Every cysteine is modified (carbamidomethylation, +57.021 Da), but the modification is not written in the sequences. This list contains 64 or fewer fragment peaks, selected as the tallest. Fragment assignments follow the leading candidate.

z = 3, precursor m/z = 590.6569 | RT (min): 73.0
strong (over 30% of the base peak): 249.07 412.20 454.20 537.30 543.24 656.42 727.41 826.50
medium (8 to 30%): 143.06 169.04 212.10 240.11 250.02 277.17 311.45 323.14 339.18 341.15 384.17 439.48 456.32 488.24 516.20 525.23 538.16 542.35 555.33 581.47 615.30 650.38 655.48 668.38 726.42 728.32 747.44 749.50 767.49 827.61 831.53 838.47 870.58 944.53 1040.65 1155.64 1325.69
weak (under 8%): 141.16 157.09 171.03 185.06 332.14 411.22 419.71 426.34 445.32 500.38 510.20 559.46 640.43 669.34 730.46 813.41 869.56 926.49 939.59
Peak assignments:
212.10 → y2
341.15 → y3
171.03 → y3^2+
412.20 → y4
543.24 → y5
656.42 → y6
727.41 → y7
826.50 → y8
939.59 → y9
1040.65 → y10
1155.64 → y11
1325.69 → y13
747.44 → y15^2+
277.17 → b2
445.32 → b4
516.20 → b5
615.30 → b6
730.46 → b7
831.53 → b8
944.53 → b9
323.14 → y3-H2O
525.23 → y5-H2O
813.41 → b8-H2O
926.49 → b9-H2O
249.07 → a2
728.32 → y7 isotope
827.61 → y8 isotope
What it could be:
* LYPAAVDTIVAIMAEGK(+8) | 99%
Elemental formula: C74[13C]6H132N16[15N]2O24S
Calculated mass: 1768.9525 Da
Error: -2.0 ppm
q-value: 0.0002
Neutral mass: 1768.949 Da
Order not fixed by the main ion series: L1-Y2, P3-A4, G16-K17

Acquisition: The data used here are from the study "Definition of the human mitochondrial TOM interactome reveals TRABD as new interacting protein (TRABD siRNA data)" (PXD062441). The sample material stems from Homo sapiens. Sample conditions: strain: HEK293 Flp-In T-REx; material: whole cell lysate; medium: SILAC DMEM high glucose with 10% dialyzed FBS; time: 72 h after siRNA transfection; silac mix: TRABD siRNA versus non-targeting siRNA. The digesting enzyme was trypsin. Measured on Orbitrap Ascend (HCD). MS2 resolution: low (0.5 m/z tolerance).